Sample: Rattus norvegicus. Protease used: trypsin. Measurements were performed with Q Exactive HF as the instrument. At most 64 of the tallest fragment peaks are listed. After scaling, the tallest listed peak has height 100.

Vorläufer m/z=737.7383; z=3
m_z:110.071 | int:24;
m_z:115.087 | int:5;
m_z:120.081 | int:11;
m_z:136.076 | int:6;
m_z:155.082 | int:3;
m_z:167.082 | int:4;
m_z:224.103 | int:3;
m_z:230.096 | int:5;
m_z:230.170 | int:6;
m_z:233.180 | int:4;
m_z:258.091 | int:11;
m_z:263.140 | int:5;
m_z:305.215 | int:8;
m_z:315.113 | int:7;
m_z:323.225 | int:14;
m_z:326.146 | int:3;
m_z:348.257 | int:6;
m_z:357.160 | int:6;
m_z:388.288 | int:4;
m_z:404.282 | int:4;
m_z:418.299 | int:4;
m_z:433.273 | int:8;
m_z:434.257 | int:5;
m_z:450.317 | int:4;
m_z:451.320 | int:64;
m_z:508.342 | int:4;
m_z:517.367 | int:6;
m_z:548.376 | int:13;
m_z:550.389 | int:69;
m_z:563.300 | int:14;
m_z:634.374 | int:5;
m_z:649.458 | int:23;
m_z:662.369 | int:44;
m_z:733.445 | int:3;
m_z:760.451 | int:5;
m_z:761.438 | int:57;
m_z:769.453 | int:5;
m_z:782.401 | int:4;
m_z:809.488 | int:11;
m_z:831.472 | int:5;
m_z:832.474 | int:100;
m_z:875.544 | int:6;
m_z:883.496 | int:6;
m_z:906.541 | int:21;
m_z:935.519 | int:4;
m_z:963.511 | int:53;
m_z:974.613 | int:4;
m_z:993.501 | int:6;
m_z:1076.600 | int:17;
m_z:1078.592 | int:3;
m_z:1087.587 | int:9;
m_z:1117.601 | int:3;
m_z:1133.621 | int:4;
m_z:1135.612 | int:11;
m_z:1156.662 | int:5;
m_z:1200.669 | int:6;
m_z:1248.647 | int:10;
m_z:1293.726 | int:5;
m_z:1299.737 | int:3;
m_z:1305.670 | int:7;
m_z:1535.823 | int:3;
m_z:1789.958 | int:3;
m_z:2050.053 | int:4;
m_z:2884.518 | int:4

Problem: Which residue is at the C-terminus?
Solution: Lysine (K)

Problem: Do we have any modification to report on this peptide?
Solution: Yes: a TMTpro tag on the N-terminus, carbamidomethylation on C12 and a TMTpro tag on K15.

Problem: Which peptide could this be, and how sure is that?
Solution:
1. (tmtpro)-EEVVAMIGDGPC(cam)VVK(tmtpro), 0.99

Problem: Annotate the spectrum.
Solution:
b5 832.47
y2 550.39
y1 451.32
b4 761.44
b6 963.51
b3 662.37
y3 649.46
y5 906.54
b7 1076.60
b2 563.30
y4 809.49
y8 1135.61
PC(cam) internal 258.09
b9 1248.65
whole tag 305.22
GPC(cam) internal 315.11
b10 1305.67
PC(cam)V internal 357.16
b1 434.26
PC(cam)-CO internal 230.10
a3 634.37
a6 935.52
b8 1133.62
GP internal 155.08
y7 1078.59
a4 733.45
y8-H2O 1117.60

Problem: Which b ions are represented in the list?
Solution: b1, b2, b3, b4, b5, b6, b7, b8, b9 and b10.

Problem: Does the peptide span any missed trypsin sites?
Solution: Zero missed sites.

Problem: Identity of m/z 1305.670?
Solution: m/z 1305.670: b10, the first 10 residues (EEVVAMIGDG), charge 1+.